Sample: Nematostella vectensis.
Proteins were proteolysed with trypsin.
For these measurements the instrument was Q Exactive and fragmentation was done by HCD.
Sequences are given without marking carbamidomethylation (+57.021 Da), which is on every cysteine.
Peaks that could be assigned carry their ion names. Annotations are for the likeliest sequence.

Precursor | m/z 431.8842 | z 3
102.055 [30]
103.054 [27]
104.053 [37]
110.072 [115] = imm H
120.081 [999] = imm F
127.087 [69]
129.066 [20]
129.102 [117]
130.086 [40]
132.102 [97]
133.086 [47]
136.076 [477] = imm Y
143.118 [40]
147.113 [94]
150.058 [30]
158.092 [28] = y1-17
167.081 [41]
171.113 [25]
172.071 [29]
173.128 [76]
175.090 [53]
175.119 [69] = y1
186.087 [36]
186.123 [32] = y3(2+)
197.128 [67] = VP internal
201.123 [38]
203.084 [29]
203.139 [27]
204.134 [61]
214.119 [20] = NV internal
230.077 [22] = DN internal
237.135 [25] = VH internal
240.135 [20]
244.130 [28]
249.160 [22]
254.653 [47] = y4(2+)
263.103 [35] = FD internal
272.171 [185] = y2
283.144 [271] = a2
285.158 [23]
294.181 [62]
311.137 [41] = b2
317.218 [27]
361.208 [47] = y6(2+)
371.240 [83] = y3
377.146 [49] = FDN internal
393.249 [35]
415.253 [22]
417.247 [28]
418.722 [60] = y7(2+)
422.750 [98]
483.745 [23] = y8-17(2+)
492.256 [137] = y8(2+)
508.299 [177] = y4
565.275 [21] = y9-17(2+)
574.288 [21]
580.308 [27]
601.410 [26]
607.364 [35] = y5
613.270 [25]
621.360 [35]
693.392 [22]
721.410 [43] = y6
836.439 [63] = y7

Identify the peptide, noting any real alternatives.
FYFDNVHVPR
Probability: 99%

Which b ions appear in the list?
b2.